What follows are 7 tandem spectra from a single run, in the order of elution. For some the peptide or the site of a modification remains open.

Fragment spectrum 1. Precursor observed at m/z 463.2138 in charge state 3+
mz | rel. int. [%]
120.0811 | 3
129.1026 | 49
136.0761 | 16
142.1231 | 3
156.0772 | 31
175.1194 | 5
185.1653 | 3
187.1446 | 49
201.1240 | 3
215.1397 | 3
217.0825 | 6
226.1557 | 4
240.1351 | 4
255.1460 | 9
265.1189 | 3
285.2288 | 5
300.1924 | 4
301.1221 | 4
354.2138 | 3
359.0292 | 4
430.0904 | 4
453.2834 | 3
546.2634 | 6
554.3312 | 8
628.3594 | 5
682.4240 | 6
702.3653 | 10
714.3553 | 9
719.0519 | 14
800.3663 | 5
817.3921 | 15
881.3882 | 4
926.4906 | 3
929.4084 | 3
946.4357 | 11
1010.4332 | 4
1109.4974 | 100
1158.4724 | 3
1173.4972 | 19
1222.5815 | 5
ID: TIYEDRGM[Oxidation]SSGR (prob. 90%)
Molecular formula: C55H90N18O22S | Taxon: Homo sapiens
Peak annotations: y1 175.1194, y8 881.3882, y9 1010.4332, y10 1173.4972, b2 215.1397, y6-CH4SO 546.2634, y7-CH4SO 702.3653, y9-CH4SO 946.4357, y10-CH4SO 1109.4974, y11-CH4SO 1222.5815, b7-H2O 817.3921, a2 187.1446, Y immonium 136.0761
Looks chimeric with: DEKTVVVH, 2+, precursor 463.75. Ions: y1 156.0772, y2 255.1460, y3 354.2138, y4 453.2834, y5 554.3312, y6 682.4240

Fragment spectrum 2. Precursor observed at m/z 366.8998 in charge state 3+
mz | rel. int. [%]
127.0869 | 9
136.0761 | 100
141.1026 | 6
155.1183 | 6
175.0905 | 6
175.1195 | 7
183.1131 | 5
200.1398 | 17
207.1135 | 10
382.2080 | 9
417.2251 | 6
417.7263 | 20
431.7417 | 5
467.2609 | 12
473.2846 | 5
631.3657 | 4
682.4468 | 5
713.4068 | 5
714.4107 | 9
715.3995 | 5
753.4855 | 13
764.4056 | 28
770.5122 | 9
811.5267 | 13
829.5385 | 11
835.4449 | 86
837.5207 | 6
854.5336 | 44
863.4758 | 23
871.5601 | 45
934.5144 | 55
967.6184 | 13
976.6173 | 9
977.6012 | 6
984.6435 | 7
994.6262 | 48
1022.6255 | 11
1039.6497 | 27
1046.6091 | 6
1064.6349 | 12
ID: NITAIRRVR (prob. 99%)
Molecular formula: C46H87N19O12 | Taxon: Homo sapiens
Peak annotations: y1 175.1195, y6 770.5122, y7 871.5601, y8 984.6435, y5-NH3 682.4468, y6-NH3 753.4855, y7-NH3 854.5336, y8-NH3 967.6184, b4-H2O 382.2080, a2 200.1398

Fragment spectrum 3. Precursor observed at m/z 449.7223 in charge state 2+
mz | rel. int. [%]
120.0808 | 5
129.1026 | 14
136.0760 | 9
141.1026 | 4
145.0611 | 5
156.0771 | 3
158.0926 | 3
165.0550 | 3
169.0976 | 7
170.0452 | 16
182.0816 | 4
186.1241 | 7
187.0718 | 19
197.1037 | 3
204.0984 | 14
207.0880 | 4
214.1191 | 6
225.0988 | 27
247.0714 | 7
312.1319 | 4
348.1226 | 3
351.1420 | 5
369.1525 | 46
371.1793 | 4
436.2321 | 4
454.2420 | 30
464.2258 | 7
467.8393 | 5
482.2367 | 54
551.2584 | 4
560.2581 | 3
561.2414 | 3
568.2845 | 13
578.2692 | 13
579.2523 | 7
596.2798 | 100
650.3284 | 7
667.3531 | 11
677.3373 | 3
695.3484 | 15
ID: HSSGINVNA (prob. 99%)
Molecular formula: C36H59N13O14 | Taxon: Homo sapiens
Peak annotations: y2 204.0984, b2 225.0988, b3 312.1319, b4 369.1525, b5 482.2367, b6 596.2798, b7 695.3484, y2-NH3 187.0718, b2-H2O 207.0880, b4-H2O 351.1420, b5-H2O 464.2258, b6-H2O 578.2692, b6-NH3 579.2523, b7-H2O 677.3373, a2 197.1037, a5 454.2420, a6 568.2845, a7 667.3531, SG internal 145.0611, NV-CO internal 186.1241, NV internal 214.1191

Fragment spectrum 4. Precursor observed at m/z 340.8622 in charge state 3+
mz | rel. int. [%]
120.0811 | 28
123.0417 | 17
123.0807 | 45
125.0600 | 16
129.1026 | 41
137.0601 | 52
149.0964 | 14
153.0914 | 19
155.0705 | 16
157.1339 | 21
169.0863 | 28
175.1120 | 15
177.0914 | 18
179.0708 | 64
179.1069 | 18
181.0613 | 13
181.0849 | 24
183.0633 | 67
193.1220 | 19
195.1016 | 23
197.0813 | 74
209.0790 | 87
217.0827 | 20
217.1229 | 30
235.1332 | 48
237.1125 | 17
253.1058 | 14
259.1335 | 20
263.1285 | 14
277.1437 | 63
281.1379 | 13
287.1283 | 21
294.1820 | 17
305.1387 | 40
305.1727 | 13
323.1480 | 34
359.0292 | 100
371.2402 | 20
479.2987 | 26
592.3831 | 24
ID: DEALIGKKF (prob. 90%)
Molecular formula: C47H77N11O14 | Taxon: Homo sapiens
Peak annotations: y2 294.1820, y4 479.2987, y5 592.3831, a2 217.0827, F immonium 120.0811

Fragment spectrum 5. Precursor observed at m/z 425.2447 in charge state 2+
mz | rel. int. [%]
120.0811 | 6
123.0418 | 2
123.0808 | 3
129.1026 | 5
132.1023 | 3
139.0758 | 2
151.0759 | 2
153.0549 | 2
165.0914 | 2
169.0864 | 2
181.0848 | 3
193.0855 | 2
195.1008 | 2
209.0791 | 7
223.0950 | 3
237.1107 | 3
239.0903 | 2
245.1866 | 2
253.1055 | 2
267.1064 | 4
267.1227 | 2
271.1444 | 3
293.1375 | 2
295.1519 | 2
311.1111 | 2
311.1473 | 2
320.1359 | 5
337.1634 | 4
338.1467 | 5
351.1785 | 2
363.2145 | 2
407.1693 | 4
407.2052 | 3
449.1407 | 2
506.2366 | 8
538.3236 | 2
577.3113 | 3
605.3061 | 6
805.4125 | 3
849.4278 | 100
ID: HEAPAVLL (prob. 90%)
Molecular formula: C39H64N10O11 | Taxon: Homo sapiens
Peak annotations: y1 132.1023, y2 245.1866, b2 267.1064, b3 338.1467, b5 506.2366, b6 605.3061, b3-H2O 320.1359, a6 577.3113

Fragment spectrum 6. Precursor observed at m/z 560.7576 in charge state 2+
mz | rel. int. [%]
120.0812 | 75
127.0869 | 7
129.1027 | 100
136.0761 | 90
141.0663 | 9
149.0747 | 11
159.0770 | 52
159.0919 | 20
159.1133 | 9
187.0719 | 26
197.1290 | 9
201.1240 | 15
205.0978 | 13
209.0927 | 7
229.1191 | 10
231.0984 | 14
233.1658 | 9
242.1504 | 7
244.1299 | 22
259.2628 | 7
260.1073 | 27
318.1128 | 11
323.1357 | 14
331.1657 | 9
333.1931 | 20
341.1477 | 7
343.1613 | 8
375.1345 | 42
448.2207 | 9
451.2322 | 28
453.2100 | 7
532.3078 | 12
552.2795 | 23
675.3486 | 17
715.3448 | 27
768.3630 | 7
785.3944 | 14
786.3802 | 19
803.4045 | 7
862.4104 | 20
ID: DAMQLNDKW (prob. 99%)
Molecular formula: C48H73N13O16S | Taxon: Homo sapiens
Peak annotations: y1 205.0978, y2 333.1931, y3 448.2207, y5 675.3486, y6 803.4045, b2 187.0719, b3 318.1128, y6-H2O 785.3944, y6-NH3 786.3802, a2 159.0770, LND internal 343.1613, W immonium 159.0919

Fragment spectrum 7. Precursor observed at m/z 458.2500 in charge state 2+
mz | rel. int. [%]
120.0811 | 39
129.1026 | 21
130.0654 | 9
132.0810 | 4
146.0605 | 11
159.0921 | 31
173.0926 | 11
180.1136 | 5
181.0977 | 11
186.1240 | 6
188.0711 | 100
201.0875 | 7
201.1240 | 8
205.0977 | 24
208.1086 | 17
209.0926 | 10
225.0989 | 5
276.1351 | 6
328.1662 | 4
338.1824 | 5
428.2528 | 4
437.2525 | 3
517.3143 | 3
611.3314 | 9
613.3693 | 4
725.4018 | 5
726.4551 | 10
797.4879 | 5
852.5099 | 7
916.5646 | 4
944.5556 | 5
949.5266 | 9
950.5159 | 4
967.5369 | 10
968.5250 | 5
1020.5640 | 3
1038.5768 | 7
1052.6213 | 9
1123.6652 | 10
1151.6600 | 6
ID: no reliable match

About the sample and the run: Biological source: Homo sapiens. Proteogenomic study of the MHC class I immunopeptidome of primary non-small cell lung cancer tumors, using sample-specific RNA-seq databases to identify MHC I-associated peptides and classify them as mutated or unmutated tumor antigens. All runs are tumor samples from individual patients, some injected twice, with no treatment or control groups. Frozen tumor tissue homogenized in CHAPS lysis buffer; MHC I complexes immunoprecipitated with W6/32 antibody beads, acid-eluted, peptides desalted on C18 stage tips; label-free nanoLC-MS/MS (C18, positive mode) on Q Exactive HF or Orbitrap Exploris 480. Sample details: material: lung tumor tissue; clinical group: non-small cell lung carcinoma; extract: MHC class I immunoprecipitation (W6/32), eluted peptides. Note that the peptides were measured with no protease digestion.